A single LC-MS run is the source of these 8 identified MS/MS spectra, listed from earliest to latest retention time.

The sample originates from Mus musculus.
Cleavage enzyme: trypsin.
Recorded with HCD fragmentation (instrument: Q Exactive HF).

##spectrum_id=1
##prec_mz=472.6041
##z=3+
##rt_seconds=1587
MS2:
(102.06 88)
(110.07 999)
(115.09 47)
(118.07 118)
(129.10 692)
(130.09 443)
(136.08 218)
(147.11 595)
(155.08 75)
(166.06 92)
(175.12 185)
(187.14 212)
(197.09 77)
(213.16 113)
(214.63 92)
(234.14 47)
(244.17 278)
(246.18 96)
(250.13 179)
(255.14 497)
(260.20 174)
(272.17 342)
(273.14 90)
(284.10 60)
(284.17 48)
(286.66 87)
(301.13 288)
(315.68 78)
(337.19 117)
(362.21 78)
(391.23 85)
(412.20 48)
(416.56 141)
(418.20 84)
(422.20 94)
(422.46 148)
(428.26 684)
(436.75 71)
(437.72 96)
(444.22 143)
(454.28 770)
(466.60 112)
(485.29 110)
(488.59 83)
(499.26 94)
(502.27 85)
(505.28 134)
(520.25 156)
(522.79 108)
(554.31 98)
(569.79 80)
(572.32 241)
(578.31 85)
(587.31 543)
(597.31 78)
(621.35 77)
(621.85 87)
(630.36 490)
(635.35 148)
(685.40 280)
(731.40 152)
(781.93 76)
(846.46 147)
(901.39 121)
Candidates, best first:
  SRQLSLTPRTEK (fairly confident)
Annotation:
* 102.06 = imm(E)
* 129.10 = y1-H2O
* 130.09 = y1-NH3
* 147.11 = y1
* 234.14 = b4-H2O²⁺
* 286.66 = b5²⁺
* 315.68 = y5²⁺
* 466.60 = p-H2O³⁺
* 485.29 = b4
* 554.31 = b5-H2O
* 572.32 = b5
* 630.36 = y5
* 635.35 = b11²⁺
* 685.40 = b6
* 731.40 = y6

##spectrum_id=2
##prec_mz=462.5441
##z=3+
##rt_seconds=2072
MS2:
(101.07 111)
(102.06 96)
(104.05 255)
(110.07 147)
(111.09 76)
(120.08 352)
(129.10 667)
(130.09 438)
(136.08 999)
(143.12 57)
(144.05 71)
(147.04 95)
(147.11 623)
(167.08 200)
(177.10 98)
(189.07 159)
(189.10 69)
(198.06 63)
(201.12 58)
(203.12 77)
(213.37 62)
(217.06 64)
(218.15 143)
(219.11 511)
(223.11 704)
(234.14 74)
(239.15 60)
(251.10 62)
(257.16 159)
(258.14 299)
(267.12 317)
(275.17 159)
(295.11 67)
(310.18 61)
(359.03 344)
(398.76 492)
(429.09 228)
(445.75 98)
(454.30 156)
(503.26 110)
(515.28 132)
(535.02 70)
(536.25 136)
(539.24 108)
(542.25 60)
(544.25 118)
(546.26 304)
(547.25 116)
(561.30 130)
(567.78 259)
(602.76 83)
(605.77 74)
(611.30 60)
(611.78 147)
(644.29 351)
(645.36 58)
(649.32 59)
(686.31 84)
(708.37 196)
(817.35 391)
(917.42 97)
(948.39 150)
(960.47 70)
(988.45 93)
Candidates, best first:
  YMMVDRAEDQK (confident)
Annotation:
* 101.07 = imm(Q)
* 102.06 = imm(E)
* 104.05 = imm(M)
* 129.10 = y1-H2O
* 130.09 = y1-NH3
* 136.08 = imm(Y)
* 147.11 = y1
* 257.16 = y2-H2O
* 258.14 = y2-NH3
* 267.12 = a2
* 275.17 = y2
* 295.11 = b2
* 546.26 = y9²⁺
* 611.78 = y10²⁺
* 960.47 = y8

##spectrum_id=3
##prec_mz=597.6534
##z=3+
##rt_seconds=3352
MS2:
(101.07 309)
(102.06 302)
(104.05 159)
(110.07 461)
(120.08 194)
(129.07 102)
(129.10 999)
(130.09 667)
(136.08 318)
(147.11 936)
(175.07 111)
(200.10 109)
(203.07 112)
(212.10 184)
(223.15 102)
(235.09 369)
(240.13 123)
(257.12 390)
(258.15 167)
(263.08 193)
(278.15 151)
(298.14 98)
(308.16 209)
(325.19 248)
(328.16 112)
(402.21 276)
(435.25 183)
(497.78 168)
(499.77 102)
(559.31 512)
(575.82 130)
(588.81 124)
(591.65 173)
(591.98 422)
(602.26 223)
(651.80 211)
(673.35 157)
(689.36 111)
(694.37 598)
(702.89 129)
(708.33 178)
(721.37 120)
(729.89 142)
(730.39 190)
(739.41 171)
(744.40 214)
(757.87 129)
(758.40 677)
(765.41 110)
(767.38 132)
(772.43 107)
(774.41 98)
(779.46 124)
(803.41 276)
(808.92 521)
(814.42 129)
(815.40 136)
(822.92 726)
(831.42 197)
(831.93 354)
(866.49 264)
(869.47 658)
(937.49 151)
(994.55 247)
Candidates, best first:
  DSLLQRERFIEQEK (fairly confident)
Annotation:
* 101.07 = imm(Q)
* 102.06 = imm(E)
* 120.08 = imm(F)
* 129.10 = y1-H2O
* 130.09 = y1-NH3
* 147.11 = y1
* 175.07 = a2
* 203.07 = b2
* 298.14 = b3-H2O
* 499.77 = b8²⁺
* 559.31 = y13³⁺
* 591.65 = p-H2O³⁺
* 591.98 = p-NH3³⁺
* 673.35 = y10-NH3²⁺
* 694.37 = b11²⁺
* 729.89 = y11-NH3²⁺
* 730.39 = y11-NH3²⁺+i
* 758.40 = b12²⁺
* 822.92 = b13²⁺

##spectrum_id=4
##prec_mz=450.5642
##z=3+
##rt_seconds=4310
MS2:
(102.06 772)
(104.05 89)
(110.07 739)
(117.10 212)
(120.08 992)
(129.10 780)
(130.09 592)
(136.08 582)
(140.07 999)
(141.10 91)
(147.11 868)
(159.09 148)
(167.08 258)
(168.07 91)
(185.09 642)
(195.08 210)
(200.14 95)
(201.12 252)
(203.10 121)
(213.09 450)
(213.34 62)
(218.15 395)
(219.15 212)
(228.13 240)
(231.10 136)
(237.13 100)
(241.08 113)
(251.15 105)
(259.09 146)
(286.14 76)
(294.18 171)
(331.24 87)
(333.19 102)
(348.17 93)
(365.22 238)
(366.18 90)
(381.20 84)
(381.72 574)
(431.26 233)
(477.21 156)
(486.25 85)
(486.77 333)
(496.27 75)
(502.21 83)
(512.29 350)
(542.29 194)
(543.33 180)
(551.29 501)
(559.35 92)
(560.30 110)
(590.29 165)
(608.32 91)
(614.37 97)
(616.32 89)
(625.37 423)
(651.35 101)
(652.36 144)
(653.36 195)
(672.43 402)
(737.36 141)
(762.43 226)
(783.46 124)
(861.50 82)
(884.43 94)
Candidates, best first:
  ETEEVHLFFAK (confident)
Annotation:
* 102.06 = a1
* 110.07 = imm(H)
* 120.08 = imm(F)
* 129.10 = y1-H2O
* 130.09 = y1-NH3
* 147.11 = y1
* 200.14 = y2-H2O
* 201.12 = y2-NH3
* 203.10 = a2
* 213.09 = b2-H2O
* 218.15 = y2
* 231.10 = b2
* 237.13 = internal VH
* 241.08 = internal EE-H2O
* 251.15 = internal HL
* 259.09 = internal EE
* 348.17 = internal EVH-H2O
* 365.22 = y3
* 366.18 = internal EVH
* 381.72 = y6²⁺
* 431.26 = y7²⁺
* 486.77 = y8-H2O²⁺
* 512.29 = y4
* 551.29 = y9-H2O²⁺
* 560.30 = y9²⁺
* 625.37 = y5
* 762.43 = y6
* 861.50 = y7

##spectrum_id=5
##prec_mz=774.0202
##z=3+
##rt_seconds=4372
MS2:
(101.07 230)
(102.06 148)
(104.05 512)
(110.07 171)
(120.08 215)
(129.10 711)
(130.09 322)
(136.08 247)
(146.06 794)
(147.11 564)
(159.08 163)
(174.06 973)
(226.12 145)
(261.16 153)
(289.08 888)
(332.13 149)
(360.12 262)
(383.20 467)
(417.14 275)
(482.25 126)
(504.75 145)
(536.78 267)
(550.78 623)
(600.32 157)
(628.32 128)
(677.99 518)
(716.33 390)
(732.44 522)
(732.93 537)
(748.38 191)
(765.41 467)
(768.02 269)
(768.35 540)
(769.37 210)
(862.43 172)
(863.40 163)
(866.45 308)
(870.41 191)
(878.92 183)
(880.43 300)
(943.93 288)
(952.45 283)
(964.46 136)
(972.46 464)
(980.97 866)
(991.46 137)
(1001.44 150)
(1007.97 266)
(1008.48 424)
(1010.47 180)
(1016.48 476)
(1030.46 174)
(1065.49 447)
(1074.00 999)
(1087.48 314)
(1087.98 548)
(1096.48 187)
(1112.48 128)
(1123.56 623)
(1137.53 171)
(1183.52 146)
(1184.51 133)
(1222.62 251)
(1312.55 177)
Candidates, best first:
  [Acetyl]-MDAGFFRGTSAEQDNRFSNK (confident)
Annotation:
* 101.07 = imm(Q)
* 102.06 = imm(E)
* 104.05 = imm(M)
* 120.08 = imm(F)
* 129.10 = y1-H2O
* 130.09 = y1-NH3
* 146.06 = a1
* 147.11 = y1
* 159.08 = internal GT
* 174.06 = b1
* 261.16 = y2
* 289.08 = b2
* 332.13 = a3
* 360.12 = b3
* 383.20 = y6²⁺
* 417.14 = b4
* 504.75 = y8²⁺
* 677.99 = y18³⁺
* 716.33 = y19³⁺
* 748.38 = y6-NH3
* 765.41 = y6
* 768.02 = p-H2O³⁺
* 768.35 = p-NH3³⁺
* 862.43 = y7-H2O
* 863.40 = y7-NH3
* 870.41 = y15-NH3²⁺
* 878.92 = y15²⁺
* 880.43 = y7
* 943.93 = y16-NH3²⁺
* 952.45 = y16²⁺
* 972.46 = y17-NH3²⁺
* 980.97 = y17²⁺
* 991.46 = y8-NH3
* 1007.97 = y18-NH3²⁺
* 1008.48 = y8
* 1016.48 = y18²⁺
* 1030.46 = b18²⁺
* 1065.49 = y19-NH3²⁺
* 1074.00 = y19²⁺
* 1087.48 = b19²⁺
* 1087.98 = b19²⁺+i
* 1112.48 = b10
* 1137.53 = y9
* 1183.52 = b11
* 1312.55 = b12

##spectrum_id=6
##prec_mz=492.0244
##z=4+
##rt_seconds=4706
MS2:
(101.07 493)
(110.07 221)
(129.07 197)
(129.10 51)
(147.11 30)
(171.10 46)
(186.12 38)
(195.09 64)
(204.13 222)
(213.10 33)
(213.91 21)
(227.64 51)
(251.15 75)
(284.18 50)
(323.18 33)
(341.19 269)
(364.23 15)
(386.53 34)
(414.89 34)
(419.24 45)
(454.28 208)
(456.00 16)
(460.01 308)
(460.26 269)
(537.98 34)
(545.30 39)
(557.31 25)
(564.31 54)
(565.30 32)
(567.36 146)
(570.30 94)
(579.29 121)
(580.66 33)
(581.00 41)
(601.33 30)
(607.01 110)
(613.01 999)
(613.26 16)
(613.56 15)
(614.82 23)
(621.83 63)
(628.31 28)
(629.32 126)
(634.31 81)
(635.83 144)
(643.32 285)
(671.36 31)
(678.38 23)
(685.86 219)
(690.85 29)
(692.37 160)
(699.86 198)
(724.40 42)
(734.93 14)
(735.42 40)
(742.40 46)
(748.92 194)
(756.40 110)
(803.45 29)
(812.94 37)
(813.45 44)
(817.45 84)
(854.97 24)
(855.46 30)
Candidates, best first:
  GAPERILDRCSSILLHGK (confident)
Annotation:
* 101.07 = a2
* 110.07 = imm(H)
* 129.07 = b2
* 129.10 = y1-H2O
* 147.11 = y1
* 171.10 = y3²⁺
* 186.12 = y2-H2O
* 195.09 = internal HG
* 204.13 = y2
* 227.64 = y4²⁺
* 251.15 = internal LH
* 284.18 = y5²⁺
* 323.18 = y3-H2O
* 341.19 = y3
* 364.23 = internal LLH
* 419.24 = y8-NH3²⁺
* 454.28 = y4
* 460.01 = y16⁴⁺
* 460.26 = y16⁴⁺+i
* 557.31 = y10²⁺
* 567.36 = y5
* 580.66 = y15³⁺
* 581.00 = y15³⁺+i
* 613.01 = y16³⁺
* 634.31 = b12-H2O²⁺
* 643.32 = b12²⁺
* 690.85 = b13-H2O²⁺
* 699.86 = b13²⁺
* 724.40 = internal PERILD
* 756.40 = b14²⁺
* 812.94 = b15²⁺
* 813.45 = b15²⁺+i

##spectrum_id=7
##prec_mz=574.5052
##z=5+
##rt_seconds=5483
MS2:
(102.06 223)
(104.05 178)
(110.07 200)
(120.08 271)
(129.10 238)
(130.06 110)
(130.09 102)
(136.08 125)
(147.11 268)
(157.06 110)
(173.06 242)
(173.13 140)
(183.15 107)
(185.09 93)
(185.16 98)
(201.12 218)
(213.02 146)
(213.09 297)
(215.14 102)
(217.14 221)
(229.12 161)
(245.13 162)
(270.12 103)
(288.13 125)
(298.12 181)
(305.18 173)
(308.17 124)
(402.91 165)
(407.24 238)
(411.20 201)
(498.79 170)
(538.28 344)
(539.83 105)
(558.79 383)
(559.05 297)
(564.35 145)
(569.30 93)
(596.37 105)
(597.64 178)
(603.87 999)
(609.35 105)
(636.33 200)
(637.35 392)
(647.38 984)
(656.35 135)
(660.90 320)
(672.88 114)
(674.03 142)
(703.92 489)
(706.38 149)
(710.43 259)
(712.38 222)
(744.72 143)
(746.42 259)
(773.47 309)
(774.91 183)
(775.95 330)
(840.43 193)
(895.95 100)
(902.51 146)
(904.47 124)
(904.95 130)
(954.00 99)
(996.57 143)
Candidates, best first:
  GLHVMVPDIVQMHIETLEAVHRESK (confident)
Annotation:
* 102.06 = imm(E)
* 104.05 = imm(M)
* 110.07 = imm(H)
* 129.10 = y1-H2O
* 130.09 = y1-NH3
* 147.11 = y1
* 308.17 = b3
* 407.24 = b4
* 538.28 = b5
* 609.35 = a6
* 636.33 = y16³⁺
* 637.35 = b6
* 656.35 = y5
* 674.03 = y17³⁺
* 706.38 = y12²⁺
* 744.72 = y19³⁺
* 774.91 = y13²⁺
* 840.43 = y14²⁺
* 895.95 = y15-NH3²⁺
* 904.47 = y15²⁺
* 954.00 = y16²⁺

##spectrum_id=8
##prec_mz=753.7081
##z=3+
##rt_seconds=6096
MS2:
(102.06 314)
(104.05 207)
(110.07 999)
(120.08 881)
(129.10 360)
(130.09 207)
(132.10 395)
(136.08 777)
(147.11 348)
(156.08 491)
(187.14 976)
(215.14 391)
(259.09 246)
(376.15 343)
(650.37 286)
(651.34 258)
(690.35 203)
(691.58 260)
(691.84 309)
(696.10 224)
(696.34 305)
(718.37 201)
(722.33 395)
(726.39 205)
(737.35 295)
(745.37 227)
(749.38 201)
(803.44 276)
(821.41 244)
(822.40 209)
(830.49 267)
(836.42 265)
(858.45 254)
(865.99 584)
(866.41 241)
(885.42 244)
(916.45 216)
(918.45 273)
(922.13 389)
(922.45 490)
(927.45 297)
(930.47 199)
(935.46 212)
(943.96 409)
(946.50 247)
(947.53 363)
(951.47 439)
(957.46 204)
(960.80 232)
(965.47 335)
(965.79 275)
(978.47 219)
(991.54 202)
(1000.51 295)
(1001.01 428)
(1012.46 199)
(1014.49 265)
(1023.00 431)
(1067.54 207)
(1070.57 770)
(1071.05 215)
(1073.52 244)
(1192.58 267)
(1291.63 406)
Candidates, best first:
  LTSDYLREVDVFVSMGYHK (fairly confident)
Annotation:
* 102.06 = imm(E)
* 104.05 = imm(M)
* 110.07 = imm(H)
* 120.08 = imm(F)
* 129.10 = y1-H2O
* 130.09 = y1-NH3
* 136.08 = imm(Y)
* 147.11 = y1
* 187.14 = a2
* 215.14 = b2
* 722.33 = y6
* 821.41 = y7
* 1014.49 = y17-NH3²⁺
* 1023.00 = y17²⁺
* 1067.54 = y9
* 1073.52 = y18²⁺
* 1192.58 = b10